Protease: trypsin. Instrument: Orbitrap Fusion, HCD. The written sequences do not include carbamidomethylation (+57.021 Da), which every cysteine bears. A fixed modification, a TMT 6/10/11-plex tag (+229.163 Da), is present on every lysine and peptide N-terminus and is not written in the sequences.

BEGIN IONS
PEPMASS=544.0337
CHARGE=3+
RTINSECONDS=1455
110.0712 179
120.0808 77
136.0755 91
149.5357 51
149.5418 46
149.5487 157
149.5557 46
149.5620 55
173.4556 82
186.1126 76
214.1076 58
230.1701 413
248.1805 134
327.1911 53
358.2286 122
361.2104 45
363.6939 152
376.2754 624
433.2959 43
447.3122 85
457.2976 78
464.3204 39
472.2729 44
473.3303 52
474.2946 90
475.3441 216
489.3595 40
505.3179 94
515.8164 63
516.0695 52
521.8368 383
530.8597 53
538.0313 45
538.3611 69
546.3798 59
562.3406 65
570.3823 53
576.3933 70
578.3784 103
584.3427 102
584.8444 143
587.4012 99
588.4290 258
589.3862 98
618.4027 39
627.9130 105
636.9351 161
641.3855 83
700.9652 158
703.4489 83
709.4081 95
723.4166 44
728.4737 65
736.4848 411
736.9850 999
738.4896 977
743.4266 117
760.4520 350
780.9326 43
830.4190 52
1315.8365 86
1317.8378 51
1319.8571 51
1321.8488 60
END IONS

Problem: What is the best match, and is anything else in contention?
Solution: QVLKDLVK, 99%

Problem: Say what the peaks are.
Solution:
230.17 cleaved tag
358.23 b(1)
376.28 y(1)
457.30 b(2)
464.32 b(4)++
475.34 y(2)
521.84 b(5)++
530.86 y(5)++
538.03 prec-H2O+++
538.36 prec-NH3+++
570.38 b(3)
578.38 b(6)++
587.40 y(6)++
588.43 y(3)
627.91 b(7)++
636.94 y(7)++
703.45 y(4)